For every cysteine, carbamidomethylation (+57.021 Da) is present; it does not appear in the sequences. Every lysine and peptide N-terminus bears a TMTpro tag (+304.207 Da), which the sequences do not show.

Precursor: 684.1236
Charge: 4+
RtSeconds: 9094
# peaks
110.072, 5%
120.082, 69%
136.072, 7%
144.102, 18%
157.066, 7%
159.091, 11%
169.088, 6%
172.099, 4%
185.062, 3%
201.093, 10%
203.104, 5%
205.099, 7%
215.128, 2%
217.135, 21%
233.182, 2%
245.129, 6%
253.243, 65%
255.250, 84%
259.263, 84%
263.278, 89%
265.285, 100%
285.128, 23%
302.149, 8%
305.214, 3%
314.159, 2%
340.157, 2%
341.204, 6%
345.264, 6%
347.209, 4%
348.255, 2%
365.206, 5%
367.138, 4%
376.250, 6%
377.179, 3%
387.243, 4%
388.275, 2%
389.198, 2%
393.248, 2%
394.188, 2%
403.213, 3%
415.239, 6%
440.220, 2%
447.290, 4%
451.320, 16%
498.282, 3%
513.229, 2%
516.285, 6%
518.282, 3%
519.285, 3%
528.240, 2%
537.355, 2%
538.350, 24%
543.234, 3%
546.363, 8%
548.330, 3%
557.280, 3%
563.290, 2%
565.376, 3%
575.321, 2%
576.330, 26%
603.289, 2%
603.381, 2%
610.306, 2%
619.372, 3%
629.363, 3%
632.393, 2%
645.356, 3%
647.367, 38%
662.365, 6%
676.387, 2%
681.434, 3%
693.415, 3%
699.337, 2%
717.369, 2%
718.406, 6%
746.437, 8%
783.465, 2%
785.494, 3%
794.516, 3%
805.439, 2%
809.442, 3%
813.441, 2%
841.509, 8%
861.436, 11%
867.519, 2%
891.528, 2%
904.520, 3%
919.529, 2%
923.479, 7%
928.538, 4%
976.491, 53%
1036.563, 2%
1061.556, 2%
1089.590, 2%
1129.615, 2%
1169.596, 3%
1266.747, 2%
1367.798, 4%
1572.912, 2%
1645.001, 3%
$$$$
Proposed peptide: AAEAVDDIPFGITSNSGVFSK
Confidence: 99%
Modified residues: only the fixed ones | Molecular formula: C110[13C]14H195N25[15N]4O39 | Precursor error: +4.9 ppm | Precursor neutral mass: 2732.465 Da | Peptide ends: one end was not made by the enzyme | Order taken from the database: I8-T13, S14-N15, G17-F19
Fragment assignments: 120.08 -> immonium F; 302.15 -> internal PFG; 305.21 -> intact tag; 348.26 -> a1; 376.25 -> b1; 447.29 -> b2; 451.32 -> y1; 538.35 -> y2; 548.33 -> a3; 576.33 -> b3; 619.37 -> a4; 629.36 -> b4-H2O; 647.37 -> b4; 746.44 -> b5; 841.51 -> y5; 928.54 -> y6; 976.49 -> b7; 1129.62 -> y8

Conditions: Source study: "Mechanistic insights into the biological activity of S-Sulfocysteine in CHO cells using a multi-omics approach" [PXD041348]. The biological material was derived from Cricetulus griseus. Recorded for this sample: run type: fraction series; strain: CHO-K1 GS; material: cells; extract: tryptic peptides, high pH reversed-phase fraction; fraction: fraction 3. The digest was prepared with trypsin. The peptides were measured on timsTOF Pro.